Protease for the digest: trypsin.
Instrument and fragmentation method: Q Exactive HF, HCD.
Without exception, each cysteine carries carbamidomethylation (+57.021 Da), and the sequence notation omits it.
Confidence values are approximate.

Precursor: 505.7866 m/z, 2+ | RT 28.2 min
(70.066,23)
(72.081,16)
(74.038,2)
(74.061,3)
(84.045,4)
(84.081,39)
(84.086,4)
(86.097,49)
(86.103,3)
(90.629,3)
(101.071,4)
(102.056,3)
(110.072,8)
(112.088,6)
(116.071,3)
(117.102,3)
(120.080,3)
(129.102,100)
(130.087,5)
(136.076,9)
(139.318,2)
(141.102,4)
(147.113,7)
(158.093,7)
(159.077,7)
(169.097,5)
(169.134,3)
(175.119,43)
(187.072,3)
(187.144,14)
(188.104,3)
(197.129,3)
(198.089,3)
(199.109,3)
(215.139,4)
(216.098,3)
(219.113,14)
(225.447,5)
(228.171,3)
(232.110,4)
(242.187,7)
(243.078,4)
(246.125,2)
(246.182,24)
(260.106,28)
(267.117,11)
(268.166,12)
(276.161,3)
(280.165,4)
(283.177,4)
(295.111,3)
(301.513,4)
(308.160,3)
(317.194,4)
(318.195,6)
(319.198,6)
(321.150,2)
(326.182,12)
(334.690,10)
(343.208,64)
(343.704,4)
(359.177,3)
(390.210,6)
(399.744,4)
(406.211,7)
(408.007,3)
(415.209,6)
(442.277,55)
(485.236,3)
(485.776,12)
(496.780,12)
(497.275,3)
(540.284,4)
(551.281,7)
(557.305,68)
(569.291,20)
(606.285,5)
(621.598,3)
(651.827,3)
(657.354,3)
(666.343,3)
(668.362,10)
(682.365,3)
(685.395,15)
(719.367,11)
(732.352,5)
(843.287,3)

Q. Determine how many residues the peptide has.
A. The peptide is 9 residues long.

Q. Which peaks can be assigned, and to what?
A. 175.119 y1 +R; 343.208 y3 +PA; 442.277 y4 +V; 557.305 y5 +D; 685.395 y6 +K; 399.744 y7++ +L; 569.291 b5; 668.362 b6 +V; 334.690 b6++; 158.093 y1-NH3; 326.182 y3-NH3; 540.284 y5-NH3; 308.160 b3-H2O; 551.281 b5-H2O; 84.045 a1; 496.780 p-H2O++; 497.275 p-NH3++; 141.102 int. PA-CO; 169.097 int. PA; 169.134 int. VP-CO; 187.144 int. TL-CO; 197.129 int. VP; 215.139 int. TL; 242.187 int. LK; 268.166 int. VPA; 70.066 imm. P; 72.081 imm. V; 74.061 imm. T; 84.081 imm. K-NH3; 86.097 imm. L/I; 101.071 imm. Q; 112.088 imm. R-NH3

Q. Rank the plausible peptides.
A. (-17.03)-QTLKDVPAR
Certainty: confident

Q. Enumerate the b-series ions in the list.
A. b5 and b6.

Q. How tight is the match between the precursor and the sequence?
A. Calculation gives m/z 505.7851, hence an error of +3.0 ppm.